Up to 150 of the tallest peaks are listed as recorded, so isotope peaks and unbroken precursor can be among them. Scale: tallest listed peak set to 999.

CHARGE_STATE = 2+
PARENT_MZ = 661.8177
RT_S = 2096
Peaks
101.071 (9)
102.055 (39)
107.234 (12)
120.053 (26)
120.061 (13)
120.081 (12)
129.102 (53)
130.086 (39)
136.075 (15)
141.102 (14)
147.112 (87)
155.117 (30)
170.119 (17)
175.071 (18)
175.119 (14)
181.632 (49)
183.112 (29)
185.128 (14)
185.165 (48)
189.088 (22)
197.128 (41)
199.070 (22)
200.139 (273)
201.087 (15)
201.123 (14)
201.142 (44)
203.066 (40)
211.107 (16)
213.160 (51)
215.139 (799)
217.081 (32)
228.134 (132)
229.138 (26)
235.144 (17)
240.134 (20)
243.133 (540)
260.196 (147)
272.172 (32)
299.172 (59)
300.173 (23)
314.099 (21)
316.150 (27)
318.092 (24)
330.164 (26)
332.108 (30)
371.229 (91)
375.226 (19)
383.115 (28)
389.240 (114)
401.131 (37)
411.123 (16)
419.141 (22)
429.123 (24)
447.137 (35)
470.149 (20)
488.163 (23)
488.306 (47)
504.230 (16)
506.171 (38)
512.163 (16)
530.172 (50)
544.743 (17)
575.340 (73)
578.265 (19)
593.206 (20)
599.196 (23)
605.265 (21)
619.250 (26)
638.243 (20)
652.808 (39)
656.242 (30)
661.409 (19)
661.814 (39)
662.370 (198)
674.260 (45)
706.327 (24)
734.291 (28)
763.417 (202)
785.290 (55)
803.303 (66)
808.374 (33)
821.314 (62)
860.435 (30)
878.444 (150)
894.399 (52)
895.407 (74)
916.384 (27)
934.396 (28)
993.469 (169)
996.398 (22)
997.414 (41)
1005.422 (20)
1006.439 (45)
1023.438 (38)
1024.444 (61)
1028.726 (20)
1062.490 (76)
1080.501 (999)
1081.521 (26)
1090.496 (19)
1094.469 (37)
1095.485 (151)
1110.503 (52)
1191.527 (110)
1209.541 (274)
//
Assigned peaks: 102.06 -> imm. E | 129.10 -> y1-18 | 130.09 -> y1-17 | 147.11 -> y1 | 175.07 -> internal-SS | 189.09 -> internal-TS | 199.07 -> internal-ES-18 | 203.07 -> internal-SD | 215.14 -> a2 | 217.08 -> internal-ES | 243.13 -> b2 | 260.20 -> y2 | 314.10 -> internal-ESD-18 | 316.15 -> internal-SVE | 318.09 -> internal-SDD | 330.16 -> b3 | 332.11 -> internal-ESD | 371.23 -> y3-18 | 389.24 -> y3 | 419.14 -> internal-SDDT | 447.14 -> internal-ESDD | 488.31 -> y4 | 575.34 -> y5 | 652.81 -> precursor-18^2 | 661.81 -> precursor^2 | 763.42 -> y7 | 860.44 -> y8-18 | 878.44 -> y8 | 916.38 -> b9-18 | 934.40 -> b9 | 993.47 -> y9 | 1062.49 -> y10-18 | 1080.50 -> y10 | 1191.53 -> y11-18 | 1209.54 -> y11
Putative peptide: IESDDTSSVEIK, probability 99%
Molecular formula: C54H91N13O25; Theoretical neutral mass: 1321.6249 Da; Mass error: -3.1 ppm; Matched intensity: 62%; Bonds covered: 10 of 11

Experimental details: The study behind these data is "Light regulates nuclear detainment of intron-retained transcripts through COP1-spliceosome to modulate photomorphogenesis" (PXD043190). Sample source (organism): Arabidopsis thaliana. The sample: genotype: DCS2 overexpression (YFP tag); treatment: immunoprecipitation bait DCS2 (YFP tag). For digestion, trypsin was used. Run on Orbitrap Fusion, fragmented with HCD.